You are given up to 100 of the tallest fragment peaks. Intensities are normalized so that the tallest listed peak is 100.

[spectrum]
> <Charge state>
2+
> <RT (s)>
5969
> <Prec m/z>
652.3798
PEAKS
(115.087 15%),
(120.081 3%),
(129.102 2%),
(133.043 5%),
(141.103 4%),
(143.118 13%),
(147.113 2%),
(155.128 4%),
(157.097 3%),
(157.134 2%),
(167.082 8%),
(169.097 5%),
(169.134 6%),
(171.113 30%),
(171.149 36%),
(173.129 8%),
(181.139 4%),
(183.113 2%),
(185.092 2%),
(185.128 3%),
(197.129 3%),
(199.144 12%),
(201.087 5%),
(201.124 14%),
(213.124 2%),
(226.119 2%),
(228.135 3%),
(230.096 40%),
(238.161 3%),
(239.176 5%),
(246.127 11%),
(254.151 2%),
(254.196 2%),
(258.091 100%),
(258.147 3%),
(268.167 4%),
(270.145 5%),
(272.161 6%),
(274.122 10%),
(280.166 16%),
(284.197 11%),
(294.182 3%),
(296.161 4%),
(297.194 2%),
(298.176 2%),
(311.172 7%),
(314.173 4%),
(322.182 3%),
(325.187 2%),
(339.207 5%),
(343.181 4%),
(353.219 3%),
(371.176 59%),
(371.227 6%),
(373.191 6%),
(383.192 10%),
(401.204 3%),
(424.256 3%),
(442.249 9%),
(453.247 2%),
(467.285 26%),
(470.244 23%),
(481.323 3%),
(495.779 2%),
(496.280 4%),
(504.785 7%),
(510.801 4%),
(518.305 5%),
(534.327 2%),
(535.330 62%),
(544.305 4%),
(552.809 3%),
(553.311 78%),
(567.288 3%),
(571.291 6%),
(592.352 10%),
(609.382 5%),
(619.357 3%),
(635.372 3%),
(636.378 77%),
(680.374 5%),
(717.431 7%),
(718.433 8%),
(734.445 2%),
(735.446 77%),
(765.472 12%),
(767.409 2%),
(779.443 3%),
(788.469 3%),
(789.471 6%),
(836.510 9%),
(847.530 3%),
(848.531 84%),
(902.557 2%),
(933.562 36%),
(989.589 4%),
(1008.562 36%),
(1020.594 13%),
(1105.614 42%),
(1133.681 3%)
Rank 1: VVPC[Carbamidomethyl]LVTPVTGR[Label:13C(6)] (near certain)
Bond coverage: 9 of 11
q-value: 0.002
From protein: Filamin-B (FLNB, O75369)
Position in protein: 988-999
Organism: Homo sapiens
Neutral mass: 1302.745 Da
Order not shown by the fragments: P8-V9
Fragment matches: 181.14 y1+ | 238.16 y2+ | 339.21 y3+ | 535.33 y5+ | 636.38 y6+ | 735.45 y7+ | 848.53 y8+ | 1008.56 y9+ | 504.79 y9++ | 1105.61 y10+ | 553.31 y10++ | 199.14 b2+ | 322.18 y3-NH3+ | 518.31 y5-NH3+ | 619.36 y6-NH3+ | 717.43 y7-H2O+ | 495.78 y9-H2O++ | 544.31 y10-H2O++ | 171.15 a2+ | 169.13 internal-VP-CO | 173.13 internal-VT-CO | 183.11 internal-VT-H2O | 197.13 internal-VP | 201.12 internal-VT | 230.10 internal-PC[Carbamidomethyl]-CO | 246.13 internal-C[Carbamidomethyl]L-CO | 258.09 internal-PC[Carbamidomethyl] | 258.15 internal-VTG | 274.12 internal-C[Carbamidomethyl]L | 280.17 internal-VTP-H2O | 298.18 internal-VTP | 371.18 internal-PC[Carbamidomethyl]L | 373.19 internal-C[Carbamidomethyl]LV | 470.24 internal-VPC[Carbamidomethyl]L | 571.29 internal-PC[Carbamidomethyl]LVT | 133.04 C(cam) immonium

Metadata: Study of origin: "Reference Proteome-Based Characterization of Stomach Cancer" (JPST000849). The biological source of the sample is Homo sapiens. Gastric cancer cell lysates mixed with a heavy SILAC-labelled reference proteome, digested, peptides fractionated, and fractions analysed by LC-MS/MS on a Q Exactive. Proteins were subjected to digestion with trypsin. Data were collected with HCD fragmentation on Q Exactive.